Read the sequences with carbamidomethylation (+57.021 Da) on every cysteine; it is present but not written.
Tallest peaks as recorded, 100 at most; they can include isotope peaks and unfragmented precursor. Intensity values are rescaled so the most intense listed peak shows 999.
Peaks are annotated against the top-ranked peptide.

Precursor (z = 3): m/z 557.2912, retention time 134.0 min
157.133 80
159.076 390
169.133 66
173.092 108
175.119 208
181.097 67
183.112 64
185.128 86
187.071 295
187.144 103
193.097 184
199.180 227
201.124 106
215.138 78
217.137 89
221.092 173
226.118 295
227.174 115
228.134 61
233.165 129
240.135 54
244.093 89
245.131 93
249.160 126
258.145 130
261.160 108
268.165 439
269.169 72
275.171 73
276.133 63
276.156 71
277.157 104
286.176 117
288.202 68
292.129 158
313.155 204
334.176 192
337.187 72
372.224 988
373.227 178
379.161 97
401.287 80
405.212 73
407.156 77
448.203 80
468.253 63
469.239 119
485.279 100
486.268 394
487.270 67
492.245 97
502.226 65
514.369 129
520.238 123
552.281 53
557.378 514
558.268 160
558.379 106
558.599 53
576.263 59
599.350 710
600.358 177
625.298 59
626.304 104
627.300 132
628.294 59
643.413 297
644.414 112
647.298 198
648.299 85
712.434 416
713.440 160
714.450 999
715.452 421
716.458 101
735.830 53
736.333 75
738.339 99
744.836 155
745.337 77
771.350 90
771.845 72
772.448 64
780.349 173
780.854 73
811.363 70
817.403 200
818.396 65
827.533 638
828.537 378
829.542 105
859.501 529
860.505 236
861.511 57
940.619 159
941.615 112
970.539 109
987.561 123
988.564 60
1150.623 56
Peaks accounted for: 275.171 is y2 +QK, 372.224 is y3 +P, 486.268 is y4 +N, 599.350 is y5 +L, 712.434 is y6 +I, 859.501 is y7 +F, 987.561 is y8 +Q, 1150.623 is y9 +Y, 187.071 is b2 +GE, 244.093 is b3 +G, 407.156 is b4 +Y, 520.238 is b5 +L, 811.363 is b7 +YQ, 258.145 is y2-NH3, 468.253 is y4-H2O, 469.239 is y4-NH3, 970.539 is y8-NH3, 502.226 is b5-H2O, 159.076 is a2, 379.161 is a4, 492.245 is a5, 334.176 is int GYL, 405.212 is int LYQ, 552.281 is int LYQF, 373.227 is y3+i, 487.270 is y4+i, 600.358 is y5+i, 713.440 is y6+i, 860.505 is y7+i, 861.511 is y7+2i, 988.564 is y8+i
Best candidate: GEGYLYQFILNPQK (confidence 0.99)
Formula: C79H116N18O22
Theoretical neutral mass: 1668.8512 Da
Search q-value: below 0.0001
Source protein: Cytochrome c (cyc, O66458)
Residues: 151-164
Probable co-eluting peptide: ATIIAEILLR, 2+, precursor 556.86. Ions: 173.092 is b2, 175.119 is y1, 286.176 is b3, 288.202 is y2, 401.287 is y3, 514.369 is y4, 643.413 is y5, 714.450 is y6, 827.533 is y7, 940.619 is y8

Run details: In terms of species, the sample is from Aquifex aeolicus. Sample details: strain: VF5; material: cells; medium: SME mineral medium with thiosulfate under H2/CO2; time: late exponential phase; extract: total protein extract (5% SDS), S-Trap digestion. Proteins were subjected to digestion with trypsin. Instrument: Q Exactive (fragmentation by HCD).